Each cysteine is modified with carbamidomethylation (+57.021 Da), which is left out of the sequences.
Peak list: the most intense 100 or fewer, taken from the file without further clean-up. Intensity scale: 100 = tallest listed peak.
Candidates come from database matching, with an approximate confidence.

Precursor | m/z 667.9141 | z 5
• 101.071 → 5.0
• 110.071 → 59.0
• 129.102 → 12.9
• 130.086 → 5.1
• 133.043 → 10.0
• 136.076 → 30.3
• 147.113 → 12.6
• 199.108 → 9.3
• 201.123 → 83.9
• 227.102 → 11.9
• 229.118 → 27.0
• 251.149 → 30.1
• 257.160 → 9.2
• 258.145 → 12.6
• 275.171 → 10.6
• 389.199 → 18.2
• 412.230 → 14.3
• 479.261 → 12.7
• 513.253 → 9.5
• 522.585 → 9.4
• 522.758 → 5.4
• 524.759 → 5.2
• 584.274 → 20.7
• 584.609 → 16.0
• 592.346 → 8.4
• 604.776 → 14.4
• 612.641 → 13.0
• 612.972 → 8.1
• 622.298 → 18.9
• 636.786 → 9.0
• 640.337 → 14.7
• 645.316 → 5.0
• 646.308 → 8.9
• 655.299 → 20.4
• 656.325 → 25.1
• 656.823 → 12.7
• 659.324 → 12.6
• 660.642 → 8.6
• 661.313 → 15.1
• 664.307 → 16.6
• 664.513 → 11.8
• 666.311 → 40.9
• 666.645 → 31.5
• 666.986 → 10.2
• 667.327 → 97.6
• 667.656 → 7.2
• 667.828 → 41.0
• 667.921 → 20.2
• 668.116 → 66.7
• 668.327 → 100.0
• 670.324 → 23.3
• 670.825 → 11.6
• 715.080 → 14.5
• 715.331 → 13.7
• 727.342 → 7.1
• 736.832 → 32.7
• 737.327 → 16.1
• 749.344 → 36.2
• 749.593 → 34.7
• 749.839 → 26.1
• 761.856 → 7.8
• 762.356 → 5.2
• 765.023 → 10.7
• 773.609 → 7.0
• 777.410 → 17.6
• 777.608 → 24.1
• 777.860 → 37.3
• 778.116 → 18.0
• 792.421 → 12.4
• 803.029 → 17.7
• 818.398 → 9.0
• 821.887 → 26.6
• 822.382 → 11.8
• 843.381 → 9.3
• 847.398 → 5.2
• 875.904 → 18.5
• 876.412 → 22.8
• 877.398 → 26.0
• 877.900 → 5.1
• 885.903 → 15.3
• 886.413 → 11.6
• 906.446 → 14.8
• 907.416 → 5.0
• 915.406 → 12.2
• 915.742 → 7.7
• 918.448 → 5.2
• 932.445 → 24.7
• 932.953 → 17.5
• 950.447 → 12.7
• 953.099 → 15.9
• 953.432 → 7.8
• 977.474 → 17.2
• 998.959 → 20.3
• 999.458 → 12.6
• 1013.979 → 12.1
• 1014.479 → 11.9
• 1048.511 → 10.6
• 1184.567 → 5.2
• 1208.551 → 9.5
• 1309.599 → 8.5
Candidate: DILHLAEHDGTHPEQGLYTCAAEHDLHQK 99%
Mass error: -2.5 ppm
Peak identities:
- imm(Q), 101.07
- imm(H), 110.07
- y1-H2O+, 129.10
- y1-NH3+, 130.09
- imm(C(cam)), 133.04
- imm(Y), 136.08
- y1+, 147.11
- internal PE-CO, 199.11
- a2+, 201.12
- internal PE, 227.10
- b2+, 229.12
- internal LH, 251.15
- y2-H2O+, 257.16
- y2-NH3+, 258.15
- y2+, 275.17
- y6++, 389.20
- y3+, 412.23
- b4+, 479.26
- b14+++, 522.59
- b9++, 522.76
- y9++, 524.76
- b16+++, 584.27
- b16+++ 13C, 584.61
- b5+, 592.35
- y10++, 604.78
- y27^5, 622.30
- y5+, 640.34
- y11-H2O++, 646.31
- y11++, 655.30
- b12-H2O++, 661.31
- parent-H2O^5, 664.31
- parent-NH3^5, 664.51
- y17+++, 666.31
- y17+++ 13C, 666.65
- y17+++ 13C2, 666.99
- parent^5, 667.92
- parent^5 13C, 668.12
- parent^5 13C2, 668.33
- b12++, 670.32
- b12++ 13C, 670.83
- y12++, 736.83
- y12++ 13C, 737.33
- y6+, 777.41
- b7+, 792.42
- y21+++, 803.03
- y14++, 821.89
- y14++ 13C, 822.38
- b15++, 847.40
- b16++, 875.90
- b16++ 13C, 876.41
- y15-NH3++, 877.40
- y15-NH3++ 13C, 877.90
- y15++, 885.90
- y15++ 13C, 886.41
- y7+, 906.45
- y24+++, 915.41
- y24+++ 13C, 915.74
- b17++, 932.45
- b17++ 13C, 932.95
- y16++, 950.45
- y25+++, 953.10
- y25+++ 13C, 953.43
- y8+, 977.47
- y17++, 998.96
- y17++ 13C, 999.46
- b18++, 1013.98
- b18++ 13C, 1014.48
- y9+, 1048.51
- b11-H2O+, 1184.57
- y10+, 1208.55
- y11+, 1309.60

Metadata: Instrument = Orbitrap Fusion ETD; fragmentation = HCD. Source: synthetic peptides.